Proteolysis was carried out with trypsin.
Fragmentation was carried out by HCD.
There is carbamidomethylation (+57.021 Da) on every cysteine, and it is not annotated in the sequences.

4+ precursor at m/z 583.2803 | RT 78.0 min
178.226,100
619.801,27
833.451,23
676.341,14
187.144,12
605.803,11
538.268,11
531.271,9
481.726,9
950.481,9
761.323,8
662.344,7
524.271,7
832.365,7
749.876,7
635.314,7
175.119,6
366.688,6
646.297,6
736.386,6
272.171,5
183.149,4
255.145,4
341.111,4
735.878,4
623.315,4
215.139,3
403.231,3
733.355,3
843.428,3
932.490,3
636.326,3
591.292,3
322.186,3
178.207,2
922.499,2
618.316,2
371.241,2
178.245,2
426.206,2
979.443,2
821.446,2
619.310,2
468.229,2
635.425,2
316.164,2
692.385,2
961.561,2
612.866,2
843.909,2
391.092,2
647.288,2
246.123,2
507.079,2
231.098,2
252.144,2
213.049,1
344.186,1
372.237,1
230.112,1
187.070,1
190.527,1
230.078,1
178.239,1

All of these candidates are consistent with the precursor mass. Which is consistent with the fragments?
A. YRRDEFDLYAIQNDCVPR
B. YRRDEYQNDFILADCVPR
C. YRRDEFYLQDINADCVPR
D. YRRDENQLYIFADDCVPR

D, peptide YRRDENQLYIFADDCVPR.

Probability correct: 0.99
Peak annotations:
m/z 175.119: y1
m/z 255.145: y2-NH3
m/z 272.171: y2
m/z 371.241: y3
m/z 391.092: internal DDC
m/z 481.726: b7²⁺
m/z 531.271: y4
m/z 538.268: b8²⁺
m/z 619.801: b9²⁺
m/z 646.297: y5
m/z 676.341: b10²⁺
m/z 749.876: b11²⁺
m/z 761.323: y6
m/z 832.365: y7